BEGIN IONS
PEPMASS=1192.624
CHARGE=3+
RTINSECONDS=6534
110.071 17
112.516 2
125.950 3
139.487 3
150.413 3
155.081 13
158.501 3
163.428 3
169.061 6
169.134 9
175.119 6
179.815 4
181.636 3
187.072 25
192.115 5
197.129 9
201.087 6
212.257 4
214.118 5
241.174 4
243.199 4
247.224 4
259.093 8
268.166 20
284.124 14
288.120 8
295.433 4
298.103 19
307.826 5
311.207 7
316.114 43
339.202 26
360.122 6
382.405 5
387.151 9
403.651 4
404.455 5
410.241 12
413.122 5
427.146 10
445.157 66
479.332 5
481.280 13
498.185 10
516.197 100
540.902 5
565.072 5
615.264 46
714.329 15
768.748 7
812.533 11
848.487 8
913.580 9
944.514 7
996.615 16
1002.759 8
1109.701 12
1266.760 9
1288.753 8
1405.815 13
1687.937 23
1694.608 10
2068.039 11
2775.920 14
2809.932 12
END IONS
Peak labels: 175.119: y1+; 812.533: y7+; 913.580: y8+; 187.072: b2+; 316.114: b3+; 445.157: b4+; 516.197: b5+; 615.264: b6+; 714.329: b7+; 996.615: y9-CH4SO+; 1109.701: y10-CH4SO+; 169.061: b2-H2O+; 298.103: b3-H2O+; 427.146: b4-H2O+; 498.185: b5-H2O+; 288.120: a3+; 155.081: internal-PG; 169.134: internal-PV-CO; 197.129: internal-PV; 201.087: internal-EA; 214.118: internal-AAA; 259.093: internal-EE; 268.166: internal-PVA; 284.124: internal-PGE; 339.202: internal-PVAA; 360.122: internal-PM[Oxidation]D; 387.151: internal-GEEA; 410.241: internal-PVAAA; 481.280: internal-PVAAAA
Call: [Acetyl]-SGEEAVVVAEPVAAAAPGIPGEPM[Oxidation]DIM[Oxidation]TALQLVLR
Conf.: very likely
Mods: acetylation on the N-terminus, oxidation on M24 and oxidation on M27
Molecular formula: C156H259N39O52S2
Intensity explained: 70%
Backbone bonds with an ion: 9 of 34
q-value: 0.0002
Protein: 40S ribosomal protein S12 (KIW84_076957, A0A9D4VXW5)
Location: 2-36
Stretches of unproven order: S1-G2, V8-M27, A29-L34

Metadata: Sample source (organism): Lathyrus oleraceus subsp. oleraceus. The sample: material: seed protein isolate. The digesting enzyme was trypsin. Which instrument? Q Exactive.